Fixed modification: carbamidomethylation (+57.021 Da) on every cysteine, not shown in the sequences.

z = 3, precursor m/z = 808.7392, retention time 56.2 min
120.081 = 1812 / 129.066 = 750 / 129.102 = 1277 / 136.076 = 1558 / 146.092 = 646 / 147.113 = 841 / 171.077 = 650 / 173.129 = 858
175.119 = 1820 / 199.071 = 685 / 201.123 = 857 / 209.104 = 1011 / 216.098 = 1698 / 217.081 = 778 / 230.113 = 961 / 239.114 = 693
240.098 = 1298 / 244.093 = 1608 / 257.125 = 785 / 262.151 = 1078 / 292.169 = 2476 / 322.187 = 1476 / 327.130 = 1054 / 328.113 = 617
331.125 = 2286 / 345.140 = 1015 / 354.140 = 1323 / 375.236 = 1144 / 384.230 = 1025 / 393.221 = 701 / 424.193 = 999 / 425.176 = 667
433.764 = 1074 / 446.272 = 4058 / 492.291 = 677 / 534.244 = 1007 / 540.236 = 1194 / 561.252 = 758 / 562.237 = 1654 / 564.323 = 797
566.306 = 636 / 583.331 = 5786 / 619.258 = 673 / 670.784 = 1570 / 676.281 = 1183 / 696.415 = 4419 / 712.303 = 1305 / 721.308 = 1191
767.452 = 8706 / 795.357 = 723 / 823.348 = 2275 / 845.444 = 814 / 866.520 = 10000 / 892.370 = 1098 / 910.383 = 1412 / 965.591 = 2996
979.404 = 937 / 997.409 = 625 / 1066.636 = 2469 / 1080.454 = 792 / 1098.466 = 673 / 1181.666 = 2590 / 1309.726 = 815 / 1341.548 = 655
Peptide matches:
  QQNAHGGFSSTQDTVVALHALSR 99%
Modified residues: none | Chemical formula: C102H162N34O35 | Backbone bonds with an ion: 13 of 22 | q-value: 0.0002 | Precursor neutral mass: 2423.196 Da
Annotated peaks:
175.119 → y1
262.151 → y2
375.236 → y3
446.272 → y4
583.331 → y5
292.169 → y5++
696.415 → y6
767.452 → y7
384.230 → y7++
866.520 → y8
433.764 → y8++
965.591 → y9
1066.636 → y10
1181.666 → y11
1309.726 → y12
257.125 → b2
566.306 → y5-NH3
239.114 → b2-H2O
240.098 → b2-NH3
354.140 → b3-NH3
424.193 → b4-H2O
425.176 → b4-NH3
561.252 → b5-H2O
562.237 → b5-NH3
619.258 → b6-NH3
676.281 → b7-NH3
823.348 → b8-NH3
910.383 → b9-NH3
997.409 → b10-NH3
1098.466 → b11-NH3
1341.548 → b13-NH3
670.784 → b13-H2O++
721.308 → b14-H2O++
173.129 → int TV-CO
199.071 → int DT-H2O
201.123 → int TV
209.104 → int AH
216.098 → int QD-CO
217.081 → int DT
230.113 → int TQ
244.093 → int QD
322.187 → int ALH
327.130 → int TQD-H2O
345.140 → int TQD
393.221 → int ALHA
120.081 → immonium F

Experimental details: Peptides were generated by digestion with trypsin. The instrument was Q Exactive.